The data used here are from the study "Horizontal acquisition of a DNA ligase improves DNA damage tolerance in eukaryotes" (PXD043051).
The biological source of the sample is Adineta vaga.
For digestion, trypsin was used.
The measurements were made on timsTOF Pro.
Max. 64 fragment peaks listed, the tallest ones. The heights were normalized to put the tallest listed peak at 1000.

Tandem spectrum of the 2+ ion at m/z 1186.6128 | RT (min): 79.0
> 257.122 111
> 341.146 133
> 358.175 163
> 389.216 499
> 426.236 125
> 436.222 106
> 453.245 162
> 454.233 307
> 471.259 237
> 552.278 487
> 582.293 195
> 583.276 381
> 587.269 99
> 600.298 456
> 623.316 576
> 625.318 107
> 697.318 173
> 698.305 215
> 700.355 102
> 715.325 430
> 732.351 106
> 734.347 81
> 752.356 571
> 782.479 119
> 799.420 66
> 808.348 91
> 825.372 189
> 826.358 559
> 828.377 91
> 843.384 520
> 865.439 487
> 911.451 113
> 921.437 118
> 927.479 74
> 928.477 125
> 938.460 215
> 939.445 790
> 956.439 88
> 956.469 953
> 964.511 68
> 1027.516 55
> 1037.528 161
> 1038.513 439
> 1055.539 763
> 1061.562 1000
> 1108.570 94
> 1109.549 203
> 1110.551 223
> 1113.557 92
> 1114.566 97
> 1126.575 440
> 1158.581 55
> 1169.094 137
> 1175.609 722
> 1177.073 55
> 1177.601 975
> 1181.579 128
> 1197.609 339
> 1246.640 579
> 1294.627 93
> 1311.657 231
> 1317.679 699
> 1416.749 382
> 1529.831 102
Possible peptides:
  QQTLEDQIVAANPVLEAYGNAK, probability 99%
Elemental formula: C103H166N28O36
Precursor mass error: +3.8 ppm
Explained intensity: 89%
Backbone bonds with an ion: 17 of 21
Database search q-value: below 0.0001
Peak assignments: 389.216 = y4, 552.278 = y5, 623.316 = y6, 752.356 = y7, 865.439 = y8, 964.511 = y9, 1061.562 = y10, 1175.609 = y11, 1246.640 = y12, 1317.679 = y13, 1416.749 = y14, 1529.831 = y15, 257.122 = b2, 358.175 = b3, 471.259 = b4, 600.298 = b5, 715.325 = b6, 843.384 = b7, 956.469 = b8, 1055.539 = b9, 1126.575 = b10, 1197.609 = b11, 1311.657 = b12, 734.347 = y7-H2O, 1158.581 = y11-NH3, 341.146 = b3-NH3, 453.245 = b4-H2O, 454.233 = b4-NH3, 582.293 = b5-H2O, 583.276 = b5-NH3, 697.318 = b6-H2O, 698.305 = b6-NH3, 825.372 = b7-H2O, 826.358 = b7-NH3, 938.460 = b8-H2O, 939.445 = b8-NH3, 1037.528 = b9-H2O, 1038.513 = b9-NH3, 1108.570 = b10-H2O, 1109.549 = b10-NH3, 1294.627 = b12-NH3, 928.477 = a8, 1177.601 = precursor-H2O^2, 1110.551 = b10-NH3+i